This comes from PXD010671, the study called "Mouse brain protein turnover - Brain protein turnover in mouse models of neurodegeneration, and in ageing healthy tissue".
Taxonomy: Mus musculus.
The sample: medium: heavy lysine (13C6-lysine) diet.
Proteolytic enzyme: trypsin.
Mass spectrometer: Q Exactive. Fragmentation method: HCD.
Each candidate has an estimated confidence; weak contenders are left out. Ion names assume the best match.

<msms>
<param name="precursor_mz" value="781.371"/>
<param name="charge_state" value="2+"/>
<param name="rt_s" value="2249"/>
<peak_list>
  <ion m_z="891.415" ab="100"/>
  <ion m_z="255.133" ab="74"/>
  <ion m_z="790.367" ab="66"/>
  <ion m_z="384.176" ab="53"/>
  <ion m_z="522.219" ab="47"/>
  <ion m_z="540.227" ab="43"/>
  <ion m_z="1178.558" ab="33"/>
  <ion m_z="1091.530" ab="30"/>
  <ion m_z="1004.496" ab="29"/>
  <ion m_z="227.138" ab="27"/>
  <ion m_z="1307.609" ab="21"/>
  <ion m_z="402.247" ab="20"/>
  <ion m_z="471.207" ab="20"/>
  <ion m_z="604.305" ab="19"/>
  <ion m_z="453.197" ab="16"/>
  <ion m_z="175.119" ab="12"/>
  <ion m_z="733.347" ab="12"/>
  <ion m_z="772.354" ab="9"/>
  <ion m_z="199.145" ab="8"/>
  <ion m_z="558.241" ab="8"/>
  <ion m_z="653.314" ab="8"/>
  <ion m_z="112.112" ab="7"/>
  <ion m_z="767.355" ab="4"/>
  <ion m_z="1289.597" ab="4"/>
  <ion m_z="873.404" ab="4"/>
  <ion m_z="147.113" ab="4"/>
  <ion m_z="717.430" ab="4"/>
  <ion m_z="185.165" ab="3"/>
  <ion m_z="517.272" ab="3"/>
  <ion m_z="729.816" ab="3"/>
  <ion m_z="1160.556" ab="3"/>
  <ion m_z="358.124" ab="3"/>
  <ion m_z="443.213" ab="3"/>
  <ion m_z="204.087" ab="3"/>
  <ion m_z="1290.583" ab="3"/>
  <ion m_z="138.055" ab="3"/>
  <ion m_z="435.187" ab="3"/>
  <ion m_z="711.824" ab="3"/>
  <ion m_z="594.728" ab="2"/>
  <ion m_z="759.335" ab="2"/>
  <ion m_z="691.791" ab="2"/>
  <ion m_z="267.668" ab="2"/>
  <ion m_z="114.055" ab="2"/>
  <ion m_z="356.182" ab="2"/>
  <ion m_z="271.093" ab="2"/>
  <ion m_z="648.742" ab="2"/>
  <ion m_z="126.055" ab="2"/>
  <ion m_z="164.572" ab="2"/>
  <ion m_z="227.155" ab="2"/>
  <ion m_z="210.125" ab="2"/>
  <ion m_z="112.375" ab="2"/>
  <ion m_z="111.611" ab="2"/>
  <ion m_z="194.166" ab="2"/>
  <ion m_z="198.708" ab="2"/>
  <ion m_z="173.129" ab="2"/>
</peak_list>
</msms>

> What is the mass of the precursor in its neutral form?
The calculation (m/z − 1.00728) × 2 returns 1560.727 Da.

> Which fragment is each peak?
112.11 [a_1], 175.12 [y_1], 227.14 [a_2], 255.13 [b_2], 356.18 [a_3], 384.18 [b_3], 402.25 [y_3], 443.21 [a_4], 453.20 [b_4-H2O], 471.21 [b_4], 517.27 [y_4], 540.23 [b_5-H2O], 558.24 [b_5], 604.31 [y_5], 653.31 [b_6-H2O], 711.82 [y_13^2], 733.35 [y_6], 790.37 [y_7], 873.40 [y_8-H2O], 891.42 [y_8], 1004.50 [y_9], 1091.53 [y_10], 1160.56 [y_11-H2O], 1178.56 [y_11], 1289.60 [y_12-H2O], 1290.58 [y_12-NH3], 1307.61 [y_12]

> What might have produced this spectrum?
[+26.0157]-IDESSLTGESDQVR (confidence 90%)

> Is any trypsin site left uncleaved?
Missed cleavages: none.